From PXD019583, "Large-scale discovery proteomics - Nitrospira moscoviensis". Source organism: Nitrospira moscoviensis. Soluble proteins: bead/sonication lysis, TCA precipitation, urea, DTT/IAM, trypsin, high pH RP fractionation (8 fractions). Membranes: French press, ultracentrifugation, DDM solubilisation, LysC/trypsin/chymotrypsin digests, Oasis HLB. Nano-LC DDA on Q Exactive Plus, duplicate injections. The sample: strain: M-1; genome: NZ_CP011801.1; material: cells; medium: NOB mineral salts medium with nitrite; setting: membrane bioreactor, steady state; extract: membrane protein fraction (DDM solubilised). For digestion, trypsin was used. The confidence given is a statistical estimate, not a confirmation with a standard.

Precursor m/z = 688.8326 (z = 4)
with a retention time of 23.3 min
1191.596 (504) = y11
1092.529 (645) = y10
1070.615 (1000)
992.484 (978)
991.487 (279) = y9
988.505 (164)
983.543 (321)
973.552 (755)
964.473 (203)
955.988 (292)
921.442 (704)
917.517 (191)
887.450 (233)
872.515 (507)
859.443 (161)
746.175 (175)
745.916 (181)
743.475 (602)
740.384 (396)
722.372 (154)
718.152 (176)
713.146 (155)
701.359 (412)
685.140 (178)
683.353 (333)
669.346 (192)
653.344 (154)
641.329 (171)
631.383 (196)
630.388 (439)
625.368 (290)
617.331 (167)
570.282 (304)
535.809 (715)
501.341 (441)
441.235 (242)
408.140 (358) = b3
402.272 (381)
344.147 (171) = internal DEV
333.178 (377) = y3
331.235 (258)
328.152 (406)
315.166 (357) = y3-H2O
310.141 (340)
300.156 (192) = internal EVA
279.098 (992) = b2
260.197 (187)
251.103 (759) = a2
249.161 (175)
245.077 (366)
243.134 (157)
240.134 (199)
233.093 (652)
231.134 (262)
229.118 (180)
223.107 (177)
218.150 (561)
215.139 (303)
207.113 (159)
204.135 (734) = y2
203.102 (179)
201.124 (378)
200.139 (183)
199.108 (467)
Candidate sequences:
1) YDEVASIHGM(ox)DITIVTTARTNDEGK - high, 90%
Modified residues: oxidation on M10
Chemical formula: C115H186N32O44S
Precursor error: -0.3 ppm
Share of listed intensity explained: 23%
Backbone bonds with an ion: 7 of 24
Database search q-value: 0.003
Source protein: Large ribosomal subunit protein uL5 (rplE, A0A0K2G9J7)
Order not shown by the fragments: Y1-D2, V4-I14, T17-D22, G24-K25
Another precursor seems to contribute: KAAGQGTSYGAPTELEVALAK, charge 3, m/z 688.03; its peaks: b2 200.14, y2 218.15, y3 331.24, y4 402.27, y5 501.34, y6 630.39, b8 701.36, y8 872.52, b10 921.44, y9 973.55, b11 992.48, y10 1070.62